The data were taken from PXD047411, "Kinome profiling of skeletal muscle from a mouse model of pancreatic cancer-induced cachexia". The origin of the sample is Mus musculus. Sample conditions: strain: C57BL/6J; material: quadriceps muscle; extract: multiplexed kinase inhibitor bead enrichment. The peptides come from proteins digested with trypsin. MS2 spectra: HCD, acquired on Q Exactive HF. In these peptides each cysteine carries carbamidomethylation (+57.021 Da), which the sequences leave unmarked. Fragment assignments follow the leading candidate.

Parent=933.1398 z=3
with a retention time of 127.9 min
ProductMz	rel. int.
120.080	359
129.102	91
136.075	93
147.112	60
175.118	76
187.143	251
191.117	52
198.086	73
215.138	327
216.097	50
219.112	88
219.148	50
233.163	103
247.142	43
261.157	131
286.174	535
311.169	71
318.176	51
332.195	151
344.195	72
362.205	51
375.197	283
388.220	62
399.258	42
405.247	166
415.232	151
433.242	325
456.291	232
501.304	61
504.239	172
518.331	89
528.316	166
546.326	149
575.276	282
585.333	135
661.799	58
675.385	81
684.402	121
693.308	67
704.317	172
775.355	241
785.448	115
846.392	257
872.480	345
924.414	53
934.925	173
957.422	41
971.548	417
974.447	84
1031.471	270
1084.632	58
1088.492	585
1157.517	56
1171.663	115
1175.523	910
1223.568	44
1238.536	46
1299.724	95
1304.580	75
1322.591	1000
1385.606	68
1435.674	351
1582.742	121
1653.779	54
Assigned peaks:
imm F: 120.080
imm Y: 136.075
y1: 175.118
a2: 219.148
b2: 247.142
b3: 375.197
y4: 456.291
y5: 585.333
y6: 684.402
y7: 785.448
y8: 872.480
b8: 924.414
y9: 971.548
y10: 1084.632
y11: 1171.663
b11: 1238.536
y12: 1299.724
b12: 1385.606
Proposed sequence: VFQSNANYAENFIQSIVSTVEPALR, probability 0.99
Modified residues: none
Formula: C125H193N33O40
Theoretical neutral mass: 2796.4083 Da
Error: -3.8 ppm
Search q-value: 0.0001
From protein: Phosphoglucomutase-1 (Pgm1, Q9D0F9)
Neutral mass: 2796.398 Da
Order taken from the database: V1-F2, S4-Y8, A9-N11, P22-L24